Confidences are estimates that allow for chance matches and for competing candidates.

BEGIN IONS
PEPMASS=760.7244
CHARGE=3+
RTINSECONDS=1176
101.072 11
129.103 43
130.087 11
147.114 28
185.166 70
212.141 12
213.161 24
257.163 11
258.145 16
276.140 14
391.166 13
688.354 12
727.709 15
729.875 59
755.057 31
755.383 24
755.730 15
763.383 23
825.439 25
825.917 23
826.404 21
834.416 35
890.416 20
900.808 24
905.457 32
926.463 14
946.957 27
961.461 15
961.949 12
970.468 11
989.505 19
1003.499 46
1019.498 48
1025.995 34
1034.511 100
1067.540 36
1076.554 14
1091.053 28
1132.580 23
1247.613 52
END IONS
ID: VLSESDAETRRQYDEILQK, 0.90
Formula: C96H158N28O36
Precursor error: +5.3 ppm
Matched intensity: 57%
Neutral mass: 2279.151 Da
Peak identities:
101.07 → imm Q
129.10 → y1-H2O+
130.09 → y1-NH3+
147.11 → y1+
185.17 → a2+
213.16 → b2+
257.16 → y2-H2O+
258.15 → y2-NH3+
755.06 → p-NH3+++
825.44 → y13++
890.42 → b15++
926.46 → y15++
946.96 → b16++
1003.50 → b17++
1019.50 → y8-NH3+
1026.00 → y17-NH3++
1034.51 → y17++
1067.54 → b18++
1091.05 → y18++

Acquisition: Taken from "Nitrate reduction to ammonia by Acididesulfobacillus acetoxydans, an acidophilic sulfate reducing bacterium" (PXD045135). The sample comes from Acididesulfobacillus acetoxydans. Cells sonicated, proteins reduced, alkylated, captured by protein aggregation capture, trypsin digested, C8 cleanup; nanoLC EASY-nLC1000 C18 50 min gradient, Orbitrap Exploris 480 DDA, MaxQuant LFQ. The sample: strain: DSM 29876; material: cells; medium: anoxic basal medium with glycerol and yeast extract; time: mid-exponential phase; treatment: sulfate as electron acceptor (20 mM sulfate). Digestion: trypsin. Fragmentation: HCD; instrument: Orbitrap Exploris 480.